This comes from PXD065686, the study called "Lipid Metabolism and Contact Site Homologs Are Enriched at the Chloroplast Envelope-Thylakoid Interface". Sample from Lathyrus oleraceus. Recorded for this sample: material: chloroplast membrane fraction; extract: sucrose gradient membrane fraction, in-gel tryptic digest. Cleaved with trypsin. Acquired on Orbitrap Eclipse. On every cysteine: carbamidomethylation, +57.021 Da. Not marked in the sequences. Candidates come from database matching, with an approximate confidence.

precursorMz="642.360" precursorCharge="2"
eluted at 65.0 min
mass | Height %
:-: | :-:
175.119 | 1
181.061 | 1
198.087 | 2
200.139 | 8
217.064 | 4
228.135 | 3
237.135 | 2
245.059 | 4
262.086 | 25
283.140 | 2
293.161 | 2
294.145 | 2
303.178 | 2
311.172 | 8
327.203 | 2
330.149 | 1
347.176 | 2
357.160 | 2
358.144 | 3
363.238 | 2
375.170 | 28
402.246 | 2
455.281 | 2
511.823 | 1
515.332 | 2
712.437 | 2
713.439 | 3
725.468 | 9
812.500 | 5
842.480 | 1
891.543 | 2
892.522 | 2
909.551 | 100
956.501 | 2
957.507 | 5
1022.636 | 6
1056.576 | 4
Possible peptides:
1. M[+15.9949]NLPSPLLVQR (prob. 99%)
Mods: oxidation on M1
Intensity explained: 87%
Bonds covered: 8 of 10
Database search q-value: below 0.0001
Observed mass: 1282.705 Da
Stretches of unproven order: M1-N2, P6-L7
Ions assigned: 175.119 y1+; 198.087 b2-CH4SO+; 200.139 internal-NL-CO; 228.135 internal-NL; 245.059 b2-NH3+; 262.086 b2+; 303.178 y2+; 311.172 b3-CH4SO+; 347.176 a3+; 357.160 b3-H2O+; 358.144 b3-NH3+; 363.238 y6++; 375.170 b3+; 402.246 y3+; 455.281 y8++; 511.823 y9++; 515.332 y4+; 725.468 y6+; 812.500 y7+; 891.543 y8-H2O+; 892.522 y8-NH3+; 909.551 y8+; 1022.636 y9+